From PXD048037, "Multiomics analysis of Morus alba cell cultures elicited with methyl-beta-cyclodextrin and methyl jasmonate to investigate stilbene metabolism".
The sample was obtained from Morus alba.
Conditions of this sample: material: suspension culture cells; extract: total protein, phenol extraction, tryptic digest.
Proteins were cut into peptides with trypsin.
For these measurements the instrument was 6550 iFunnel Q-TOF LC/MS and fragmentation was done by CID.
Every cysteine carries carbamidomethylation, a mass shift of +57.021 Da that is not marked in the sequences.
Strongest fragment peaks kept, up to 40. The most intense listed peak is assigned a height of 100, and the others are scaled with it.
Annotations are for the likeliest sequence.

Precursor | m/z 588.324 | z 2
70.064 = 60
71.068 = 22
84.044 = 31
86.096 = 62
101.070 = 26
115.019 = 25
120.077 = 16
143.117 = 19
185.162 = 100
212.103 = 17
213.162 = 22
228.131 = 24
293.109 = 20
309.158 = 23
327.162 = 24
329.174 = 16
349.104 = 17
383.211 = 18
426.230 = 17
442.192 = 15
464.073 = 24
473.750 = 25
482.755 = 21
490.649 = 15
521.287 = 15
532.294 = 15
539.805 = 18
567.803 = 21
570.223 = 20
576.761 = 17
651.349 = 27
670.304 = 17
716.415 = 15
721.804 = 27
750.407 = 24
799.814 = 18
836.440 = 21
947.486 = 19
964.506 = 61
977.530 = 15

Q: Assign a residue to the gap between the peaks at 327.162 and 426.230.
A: Gap of 99.068 observed, consistent with residue mass 99.068 for valine (V).

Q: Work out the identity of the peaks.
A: 651.349 [y5], 750.407 [y6], 977.530 [y8], 327.162 [b3], 426.230 [b4], 309.158 [b3-H2O], 70.064 [immonium P], 84.044 [immonium Q-NH3], 101.070 [immonium Q]

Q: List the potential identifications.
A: PTQVVDVYVR
Probability: 0.99

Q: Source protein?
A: 60S ribosomal protein L12 (L484_007651, W9R6G5, Morus notabilis), residues 7 to 16.

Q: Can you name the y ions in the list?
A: y5, y6 and y8.